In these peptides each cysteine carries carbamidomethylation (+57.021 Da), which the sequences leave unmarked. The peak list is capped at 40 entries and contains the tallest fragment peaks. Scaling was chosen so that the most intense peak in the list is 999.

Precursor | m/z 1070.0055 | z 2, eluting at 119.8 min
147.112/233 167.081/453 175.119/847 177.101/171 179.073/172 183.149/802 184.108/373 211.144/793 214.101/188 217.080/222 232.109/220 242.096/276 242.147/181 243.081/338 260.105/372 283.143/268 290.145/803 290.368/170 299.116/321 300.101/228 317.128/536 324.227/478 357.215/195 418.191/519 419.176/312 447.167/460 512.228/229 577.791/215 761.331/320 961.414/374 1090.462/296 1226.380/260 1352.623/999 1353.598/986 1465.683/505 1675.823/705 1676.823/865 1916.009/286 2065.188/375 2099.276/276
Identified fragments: 175.119 -> y(1) | 290.145 -> y(2) | 761.331 -> y(6) | 961.414 -> y(8) | 1090.462 -> y(9) | 1352.623 -> y(11) | 1465.683 -> y(12) | 1675.823 -> y(14) | 260.105 -> b(2) | 317.128 -> b(3) | 242.096 -> b(2)-H2O | 243.081 -> b(2)-NH3 | 299.116 -> b(3)-H2O | 300.101 -> b(3)-NH3 | 447.167 -> b(4)-NH3 | 232.109 -> a(2) | 183.149 -> int(PL-CO) | 211.144 -> int(PL) | 324.227 -> int(PLI) | 1676.823 -> y(14) M+1
Matches:
1. QMGFPLIYVEAEQVEDDR [secure]
Mods: none
Elemental formula: C94H143N23O32S
Theoretical neutral mass: 2137.9990 Da
Mass error: -1.2 ppm
Explained intensity: 63%
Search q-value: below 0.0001
Protein match: Puromycin-sensitive aminopeptidase (NPEPPS, P55786)
Location: 500-517
Taxon: Homo sapiens
Neutral mass: 2137.996 Da
Order not shown by the fragments: Q1-M2, P5-L6, Y8-V9, A11-E12, Q13-D16

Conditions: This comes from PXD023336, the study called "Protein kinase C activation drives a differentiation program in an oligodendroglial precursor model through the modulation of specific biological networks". The sample analysed here came from Homo sapiens. Sample details: strain: MO3.13 oligodendroglial cell line; material: cells; treatment: untreated control; medium: DMEM high glucose with 10% FBS. Proteins were cut into peptides with trypsin. Spectra were acquired by HCD fragmentation; the instrument was Q Exactive.